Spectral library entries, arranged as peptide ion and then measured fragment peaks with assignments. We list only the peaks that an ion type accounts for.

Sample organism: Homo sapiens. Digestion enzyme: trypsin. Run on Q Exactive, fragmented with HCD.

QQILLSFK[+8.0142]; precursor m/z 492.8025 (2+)
120.081 [100] imm F
483.797 [84] parent-H2O++
155.127 [82] y1
389.228 [78] y3
240.098 [65] b2-NH3
615.395 [62] y5
502.312 [57] y4
728.481 [53] y6
137.116 [52] y1-H2O
353.181 [51] b3-NH3
302.196 [50] y2
199.181 [42] internal-IL-CO
239.115 [39] b2-H2O
227.176 [29] internal-IL
465.280 [21] b4-H2O
101.071 [21] a1
173.128 [20] internal-LS-CO
352.197 [19] b3-H2O
578.365 [18] b5-H2O
665.397 [16] b6-H2O
296.198 [10] internal-LLS-H2O
201.123 [10] internal-LS
257.126 [10] b2
314.207 [9] internal-LLS
371.217 [9] y3-H2O
Chance of being right: 99%

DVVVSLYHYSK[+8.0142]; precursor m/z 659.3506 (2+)
215.103 [100] b2
187.108 [93] a2
223.109 [66] internal-YS-CO
905.459 [46] y7
1004.520 [43] y8
251.103 [35] internal-YS
110.072 [33] imm H
314.172 [28] b3
136.076 [22] imm Y
542.283 [21] y4
1103.586 [18] y9
199.145 [17] internal-VV
155.128 [16] y1
405.220 [15] y3
501.245 [13] internal-SLYH
242.160 [12] y2
171.150 [11] internal-VV-CO
137.117 [11] y1-H2O
Chance of being right: 99%